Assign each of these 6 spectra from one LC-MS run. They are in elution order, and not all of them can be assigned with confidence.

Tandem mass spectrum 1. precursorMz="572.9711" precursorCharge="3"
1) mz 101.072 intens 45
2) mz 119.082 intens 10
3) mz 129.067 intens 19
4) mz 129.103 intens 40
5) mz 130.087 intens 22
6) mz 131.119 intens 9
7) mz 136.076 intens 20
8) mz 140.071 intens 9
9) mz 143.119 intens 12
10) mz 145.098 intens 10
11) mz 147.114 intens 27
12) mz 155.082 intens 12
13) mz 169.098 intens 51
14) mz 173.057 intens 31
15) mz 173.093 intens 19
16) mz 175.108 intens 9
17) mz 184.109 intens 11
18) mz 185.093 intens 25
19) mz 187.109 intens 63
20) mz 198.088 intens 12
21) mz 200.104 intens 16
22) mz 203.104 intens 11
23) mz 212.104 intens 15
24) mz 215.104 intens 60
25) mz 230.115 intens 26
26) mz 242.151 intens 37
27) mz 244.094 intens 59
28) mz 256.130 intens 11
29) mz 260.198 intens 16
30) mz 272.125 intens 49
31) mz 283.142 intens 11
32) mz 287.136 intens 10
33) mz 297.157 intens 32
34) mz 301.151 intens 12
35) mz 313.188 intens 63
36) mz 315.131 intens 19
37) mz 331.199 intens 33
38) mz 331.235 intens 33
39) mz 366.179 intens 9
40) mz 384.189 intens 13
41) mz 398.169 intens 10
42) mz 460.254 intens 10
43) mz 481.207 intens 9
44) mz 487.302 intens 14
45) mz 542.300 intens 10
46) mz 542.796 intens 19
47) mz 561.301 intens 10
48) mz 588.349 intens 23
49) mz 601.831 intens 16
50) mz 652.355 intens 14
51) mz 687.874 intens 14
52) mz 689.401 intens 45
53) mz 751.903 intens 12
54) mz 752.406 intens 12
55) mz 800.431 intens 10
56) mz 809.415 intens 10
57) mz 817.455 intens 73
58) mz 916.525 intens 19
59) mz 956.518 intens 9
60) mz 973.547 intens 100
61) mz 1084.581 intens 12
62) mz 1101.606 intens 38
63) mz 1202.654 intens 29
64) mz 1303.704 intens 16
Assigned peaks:
- y1 +K, 147.114
- y3 +PS, 331.199
- y4 +R, 487.302
- y5 +T, 588.349
- y6 +T, 689.401
- y7 +Q, 817.455
- y8 +V, 916.525
- y9 +G, 973.547
- y10 +Q, 1101.606
- y11 +T, 1202.654
- y11++, 601.831
- y12 +T, 1303.704
- y12++, 652.355
- y13++ +A, 687.874
- y15++ +GA, 751.903
- y16++ +N(+0.98), 809.415
- b2 +VN(+0.98), 215.104
- b3 +G, 272.125
- y1-H2O, 129.103
- y1-NH3, 130.087
- y3-H2O, 313.188
- y7-NH3, 800.431
- y9-NH3, 956.518
- y10-NH3, 1084.581
- y10-H2O++, 542.300
- y10-NH3++, 542.796
- a2, 187.109
- int. GA, 129.067
- int. AT-CO, 145.098
- int. AT-H2O, 155.082
- int. N(+0.98)G, 173.057
- int. AT, 173.093
- int. TT-CO, 175.108
- int. PS, 185.093
- int. GAA, 200.104
- int. TT, 203.104
- int. TQ-H2O, 212.104
- int. TQ, 230.115
- int. N(+0.98)GA, 244.094
- int. TQG, 287.136
- int. GAAT, 301.151
- int. N(+0.98)GAA, 315.131
- Imm-Q, 101.072
- y15++ isotope, 752.406
Likeliest peptide: VN(+0.98)GAATTQGVQTTRPSK [near certain]

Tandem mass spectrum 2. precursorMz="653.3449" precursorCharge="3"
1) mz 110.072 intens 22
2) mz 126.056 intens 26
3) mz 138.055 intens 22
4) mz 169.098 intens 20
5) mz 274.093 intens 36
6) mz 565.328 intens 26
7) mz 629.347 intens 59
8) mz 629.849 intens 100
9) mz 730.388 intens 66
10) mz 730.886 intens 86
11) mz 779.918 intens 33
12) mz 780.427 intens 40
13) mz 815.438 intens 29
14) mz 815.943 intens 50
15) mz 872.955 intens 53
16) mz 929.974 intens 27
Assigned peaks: no assignments
Likeliest peptide: unknown

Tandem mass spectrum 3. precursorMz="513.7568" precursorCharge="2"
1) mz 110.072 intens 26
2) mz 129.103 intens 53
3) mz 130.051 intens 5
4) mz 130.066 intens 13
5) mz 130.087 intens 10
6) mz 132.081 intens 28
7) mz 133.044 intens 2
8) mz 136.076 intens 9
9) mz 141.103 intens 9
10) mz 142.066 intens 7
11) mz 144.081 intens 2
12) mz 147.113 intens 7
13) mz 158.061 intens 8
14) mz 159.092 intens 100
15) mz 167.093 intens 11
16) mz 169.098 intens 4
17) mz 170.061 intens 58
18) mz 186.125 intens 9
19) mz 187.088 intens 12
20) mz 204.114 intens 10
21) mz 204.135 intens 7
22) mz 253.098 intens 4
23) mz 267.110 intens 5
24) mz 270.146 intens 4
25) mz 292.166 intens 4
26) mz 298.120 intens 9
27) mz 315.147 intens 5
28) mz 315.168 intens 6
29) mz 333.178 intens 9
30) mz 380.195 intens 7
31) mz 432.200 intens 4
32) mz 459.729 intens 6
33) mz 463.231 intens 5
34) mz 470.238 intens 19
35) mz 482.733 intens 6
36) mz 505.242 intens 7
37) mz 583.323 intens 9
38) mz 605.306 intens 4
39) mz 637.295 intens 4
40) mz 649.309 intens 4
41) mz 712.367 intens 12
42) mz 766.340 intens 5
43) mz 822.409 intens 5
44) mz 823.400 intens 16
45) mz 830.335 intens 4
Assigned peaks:
- y1 +K, 147.113
- y2 +E(+57.02), 333.178
- y3 +H, 470.238
- y4 +L, 583.323
- y4++, 292.166
- y5 +E, 712.367
- b2 +WQ, 315.147
- y1-H2O, 129.103
- y1-NH3, 130.087
- y2-H2O, 315.168
- y6-H2O, 822.409
- y6-NH3, 823.400
- b2-NH3, 298.120
- p-NH3++, 505.242
- int. ELH, 380.195
- Imm-H, 110.072
- Imm-W, 159.092
Likeliest peptide: WQELHE(+57.02)K [likely]

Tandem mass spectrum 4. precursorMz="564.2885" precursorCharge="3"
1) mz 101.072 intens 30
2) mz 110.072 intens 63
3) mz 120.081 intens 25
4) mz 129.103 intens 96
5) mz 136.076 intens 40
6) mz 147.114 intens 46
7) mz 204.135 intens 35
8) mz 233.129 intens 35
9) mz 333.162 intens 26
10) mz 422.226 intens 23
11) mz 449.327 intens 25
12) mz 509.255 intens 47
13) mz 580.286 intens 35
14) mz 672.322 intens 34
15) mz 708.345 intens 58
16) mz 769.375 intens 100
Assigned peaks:
- y1 +K, 147.114
- y4 +SST, 422.226
- y6 +YS, 672.322
- y7 +P, 769.375
- b7, 580.286
- b8 +Q, 708.345
- y1-H2O, 129.103
- Imm-Q, 101.072
- Imm-H, 110.072
- Imm-Y, 136.076
Likeliest peptide: GGHGVTAQLTPYSSSTK [very likely]

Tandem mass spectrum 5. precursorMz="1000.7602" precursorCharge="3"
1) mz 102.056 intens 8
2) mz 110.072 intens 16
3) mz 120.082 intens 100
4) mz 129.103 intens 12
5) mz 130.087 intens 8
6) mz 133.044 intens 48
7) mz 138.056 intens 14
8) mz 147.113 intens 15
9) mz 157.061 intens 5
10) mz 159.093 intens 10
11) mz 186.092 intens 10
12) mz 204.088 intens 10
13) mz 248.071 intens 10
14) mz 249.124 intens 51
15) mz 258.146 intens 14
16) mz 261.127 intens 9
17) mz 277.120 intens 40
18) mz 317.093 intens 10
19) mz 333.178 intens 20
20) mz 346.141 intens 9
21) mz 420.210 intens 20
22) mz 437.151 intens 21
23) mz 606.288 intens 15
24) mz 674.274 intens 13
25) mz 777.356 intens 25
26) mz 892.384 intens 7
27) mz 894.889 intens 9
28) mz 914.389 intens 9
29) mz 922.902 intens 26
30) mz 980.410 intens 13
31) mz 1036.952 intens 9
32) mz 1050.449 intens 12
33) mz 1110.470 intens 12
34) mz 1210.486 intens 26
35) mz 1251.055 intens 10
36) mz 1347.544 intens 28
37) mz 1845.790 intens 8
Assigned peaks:
- y1 +K, 147.113
- y3 +GE, 333.178
- y4 +S, 420.210
- y5 +W, 606.288
- y7 +GN, 777.356
- y8 +D, 892.384
- y10 +SA, 1050.449
- y11 +C(+57.02), 1210.486
- y12 +H, 1347.544
- y12++, 674.274
- y17++, 922.902
- y18++ +D, 980.410
- y19++ +L, 1036.952
- y20++ +M(+15.99), 1110.470
- b2 +FE, 277.120
- b3 +C(+57.02), 437.151
- y1-H2O, 129.103
- y1-NH3, 130.087
- y2-H2O, 258.146
- y17-NH3++, 914.389
- a2, 249.124
- int. C(+57.02)S, 248.071
- int. LM(+15.99), 261.127
- Imm-E, 102.056
- Imm-H, 110.072
- Imm-F, 120.082
- Imm-C(cam), 133.044
- Imm-W, 159.093
Likeliest peptide: FEC(+57.02)SSGLM(+15.99)LDGPTEIHC(+57.02)SADGNWSGEK [near certain]

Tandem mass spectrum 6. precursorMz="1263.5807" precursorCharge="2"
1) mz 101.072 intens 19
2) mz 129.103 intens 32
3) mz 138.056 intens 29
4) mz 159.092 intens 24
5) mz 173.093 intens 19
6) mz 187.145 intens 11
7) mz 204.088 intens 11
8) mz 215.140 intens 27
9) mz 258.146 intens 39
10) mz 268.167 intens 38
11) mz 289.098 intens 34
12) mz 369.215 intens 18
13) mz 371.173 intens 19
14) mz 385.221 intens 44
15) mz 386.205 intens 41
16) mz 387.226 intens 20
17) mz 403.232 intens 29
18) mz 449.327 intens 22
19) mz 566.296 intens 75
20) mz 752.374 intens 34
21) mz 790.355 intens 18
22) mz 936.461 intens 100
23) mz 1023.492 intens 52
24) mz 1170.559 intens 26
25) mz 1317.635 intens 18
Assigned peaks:
- y3 +QQK, 403.232
- y4 +Y, 566.296
- y5 +W, 752.374
- y7 +PS, 936.461
- y8 +S, 1023.492
- y9 +F, 1170.559
- y10 +F, 1317.635
- b2 +AT, 173.093
- b4 +LT, 387.226
- y1-H2O, 129.103
- y2-NH3, 258.146
- y3-H2O, 385.221
- y3-NH3, 386.205
- b3-H2O, 268.167
- b4-H2O, 369.215
- int. TL-CO, 187.145
- int. TL, 215.140
- int. C(+57.02)Q, 289.098
- int. PSW, 371.173
- int. PSWYQQ, 790.355
- Imm-Q, 101.072
- Imm-W, 159.092
Likeliest peptide: ATLTC(+57.02)QGSNFEFFSPSWYQQK [very likely]

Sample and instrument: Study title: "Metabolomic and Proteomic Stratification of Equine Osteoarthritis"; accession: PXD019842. The sample under study is from Equus caballus. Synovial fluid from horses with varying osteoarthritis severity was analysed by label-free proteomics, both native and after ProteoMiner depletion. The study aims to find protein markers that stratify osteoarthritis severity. Sample conditions: material: synovial fluid; extract: ProteoMiner depleted. Digestion of the proteins employed trypsin. Data were collected on Q Exactive.